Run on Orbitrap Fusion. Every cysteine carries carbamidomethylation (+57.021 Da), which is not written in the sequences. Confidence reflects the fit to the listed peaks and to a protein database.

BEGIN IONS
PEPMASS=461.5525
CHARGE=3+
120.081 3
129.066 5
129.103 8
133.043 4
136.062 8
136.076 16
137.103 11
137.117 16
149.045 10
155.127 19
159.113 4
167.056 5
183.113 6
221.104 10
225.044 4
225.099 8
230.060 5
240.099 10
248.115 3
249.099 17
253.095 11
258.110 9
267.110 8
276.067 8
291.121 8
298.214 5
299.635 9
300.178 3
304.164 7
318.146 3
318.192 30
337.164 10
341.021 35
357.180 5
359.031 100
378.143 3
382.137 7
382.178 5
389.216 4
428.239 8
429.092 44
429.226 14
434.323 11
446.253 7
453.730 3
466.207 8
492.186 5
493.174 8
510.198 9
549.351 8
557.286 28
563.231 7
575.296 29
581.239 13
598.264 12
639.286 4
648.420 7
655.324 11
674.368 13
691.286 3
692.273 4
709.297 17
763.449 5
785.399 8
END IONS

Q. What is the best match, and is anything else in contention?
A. AQHEDQVEQYK(+8) 0.99

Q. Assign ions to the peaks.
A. Y immonium at 136.076, y_1-H2O at 137.117, y_1 at 155.127, b_5(2+) at 291.121, y_2-H2O at 300.178, y_2 at 318.192, b_3 at 337.164, internal QVE at 357.180, internal HED at 382.137, y_3-H2O at 428.239, y_3-NH3 at 429.226, y_3 at 446.253, b_4 at 466.207, internal QHED at 510.198, y_4-H2O at 557.286, b_5-H2O at 563.231, y_4 at 575.296, b_5 at 581.239, y_5 at 674.368, b_6-H2O at 691.286, b_6-NH3 at 692.273, b_6 at 709.297, y_6-NH3 at 785.399

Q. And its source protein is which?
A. Prelamin-A/C (LMNA, P02545), residues 250 to 260.

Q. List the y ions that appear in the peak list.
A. y1, y2, y3, y4 and y5.